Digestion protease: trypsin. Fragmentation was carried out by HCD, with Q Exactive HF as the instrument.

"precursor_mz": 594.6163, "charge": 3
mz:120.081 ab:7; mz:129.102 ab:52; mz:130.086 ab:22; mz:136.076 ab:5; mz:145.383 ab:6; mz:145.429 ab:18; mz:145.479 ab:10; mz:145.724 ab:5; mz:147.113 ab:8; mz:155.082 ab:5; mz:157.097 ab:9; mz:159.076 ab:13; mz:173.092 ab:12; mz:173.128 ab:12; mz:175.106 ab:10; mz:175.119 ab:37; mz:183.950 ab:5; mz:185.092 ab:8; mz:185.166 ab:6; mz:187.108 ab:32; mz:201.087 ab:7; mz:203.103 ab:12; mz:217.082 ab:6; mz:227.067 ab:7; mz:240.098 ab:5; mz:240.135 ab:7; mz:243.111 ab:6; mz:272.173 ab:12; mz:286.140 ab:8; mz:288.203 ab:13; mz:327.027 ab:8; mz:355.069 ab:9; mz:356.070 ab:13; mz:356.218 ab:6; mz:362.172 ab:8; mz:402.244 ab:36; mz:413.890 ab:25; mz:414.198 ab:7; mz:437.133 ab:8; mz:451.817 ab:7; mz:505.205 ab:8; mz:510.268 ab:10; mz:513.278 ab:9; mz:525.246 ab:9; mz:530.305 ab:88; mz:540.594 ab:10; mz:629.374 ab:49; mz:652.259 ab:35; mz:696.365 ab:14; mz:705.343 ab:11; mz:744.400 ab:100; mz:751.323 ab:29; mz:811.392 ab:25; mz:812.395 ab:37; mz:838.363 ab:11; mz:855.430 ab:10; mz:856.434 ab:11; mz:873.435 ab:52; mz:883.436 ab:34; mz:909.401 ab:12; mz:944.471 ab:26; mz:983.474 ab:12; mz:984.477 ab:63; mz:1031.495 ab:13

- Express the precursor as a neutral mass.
  Evaluating 3 × (m/z − 1.00728) gives 1780.827 Da.

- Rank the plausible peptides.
  SKSM[+15.9949]SDVSAEDVQNLR
Reliability: 98%

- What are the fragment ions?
  159.08 SA internal, 173.09 AE-28 internal, 175.12 y1, 187.11 VS internal, 201.09 AE internal, 286.14 b3-17, 288.20 y2, 402.24 y3, 437.13 SM[+15.9949]SD internal, 513.28 y4-17, 530.31 y4, 629.37 y5, 652.26 b6, 744.40 y6, 751.32 b7, 838.36 b8, 855.43 y7-18, 856.43 y7-18 13C, 873.44 y7, 909.40 b9, 944.47 y8, 1031.50 y9

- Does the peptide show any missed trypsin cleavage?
  Missed after K2; count 1.